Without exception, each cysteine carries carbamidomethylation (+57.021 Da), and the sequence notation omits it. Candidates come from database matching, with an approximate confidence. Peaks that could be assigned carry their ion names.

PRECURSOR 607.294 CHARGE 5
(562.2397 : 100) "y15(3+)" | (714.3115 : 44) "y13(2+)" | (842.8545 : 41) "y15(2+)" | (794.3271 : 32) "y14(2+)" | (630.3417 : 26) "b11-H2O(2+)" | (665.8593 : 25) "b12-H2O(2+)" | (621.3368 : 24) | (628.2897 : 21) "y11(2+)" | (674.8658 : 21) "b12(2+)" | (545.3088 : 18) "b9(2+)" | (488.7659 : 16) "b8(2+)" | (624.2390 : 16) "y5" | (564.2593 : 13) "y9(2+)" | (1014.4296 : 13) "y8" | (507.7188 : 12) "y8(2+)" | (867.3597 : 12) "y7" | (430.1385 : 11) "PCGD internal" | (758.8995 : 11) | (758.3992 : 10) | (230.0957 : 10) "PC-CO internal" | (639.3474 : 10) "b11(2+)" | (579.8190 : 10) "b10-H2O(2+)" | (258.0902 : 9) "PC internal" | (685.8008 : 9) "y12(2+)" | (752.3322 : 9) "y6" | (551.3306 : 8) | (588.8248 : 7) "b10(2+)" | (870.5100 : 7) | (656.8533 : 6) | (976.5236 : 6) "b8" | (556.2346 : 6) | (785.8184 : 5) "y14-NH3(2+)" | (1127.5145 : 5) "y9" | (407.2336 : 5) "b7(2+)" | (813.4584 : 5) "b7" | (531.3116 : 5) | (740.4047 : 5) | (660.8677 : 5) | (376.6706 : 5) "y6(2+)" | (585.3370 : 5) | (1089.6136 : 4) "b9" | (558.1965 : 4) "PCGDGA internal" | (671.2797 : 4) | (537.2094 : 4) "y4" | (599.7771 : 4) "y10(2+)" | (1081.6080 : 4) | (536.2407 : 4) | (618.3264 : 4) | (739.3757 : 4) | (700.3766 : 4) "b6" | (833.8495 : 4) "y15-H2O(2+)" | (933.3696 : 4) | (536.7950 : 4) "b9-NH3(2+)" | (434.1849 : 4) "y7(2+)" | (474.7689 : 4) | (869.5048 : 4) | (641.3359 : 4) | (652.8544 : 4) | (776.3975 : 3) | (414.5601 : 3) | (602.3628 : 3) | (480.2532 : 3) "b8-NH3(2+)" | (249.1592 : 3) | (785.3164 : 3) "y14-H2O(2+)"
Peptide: KTVSFHLYISTAPCGDGALFDKSCSDR (99%)
PTMs: only the fixed ones
Theoretical neutral mass: 3031.4168 Da
Intensity explained: 80%
Bonds covered: 18 of 26
From protein: Double-stranded RNA-specific adenosine deaminase (ADAR, P55265)
Location: 953-979
Measured neutral mass: 3031.434 Da
Order not fixed by the main ion series: K1-H6, C24-R27

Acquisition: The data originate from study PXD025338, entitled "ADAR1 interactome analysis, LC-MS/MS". The sample originates from Homo sapiens. Recorded for this sample: strain: HEK-293T; material: cells. Protease used: trypsin. Mass spectrometer Q Exactive, fragmentation HCD.